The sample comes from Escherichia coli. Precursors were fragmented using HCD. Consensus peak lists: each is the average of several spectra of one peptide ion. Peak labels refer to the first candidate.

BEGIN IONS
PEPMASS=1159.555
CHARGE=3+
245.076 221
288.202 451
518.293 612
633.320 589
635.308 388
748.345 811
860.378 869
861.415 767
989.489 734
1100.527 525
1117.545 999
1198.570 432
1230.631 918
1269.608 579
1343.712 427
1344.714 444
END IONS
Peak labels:
y2 288.202
y4 518.293
y5 633.320
y6 748.345
y8 989.489
y9 1117.545
y10 1230.631
y11 1343.712
b8 860.378
b11 1198.570
b12 1269.608
y9-NH3 1100.527
int DE 245.076
y11 isotope 1344.714
Assignment: FPATDDVNPLQAWEAADEYLLQQLDDTEIR
ID confidence: high
Lower-ranked matches: nothing close
PTMs: none; Calculated monoisotopic mass: 3475.6420 Da; Cleavages seen: 11 of 29; Protein: Ribosomal RNA large subunit methyltransferase G (rlmG, P42596); Residues: 16-45; Taxon: Escherichia coli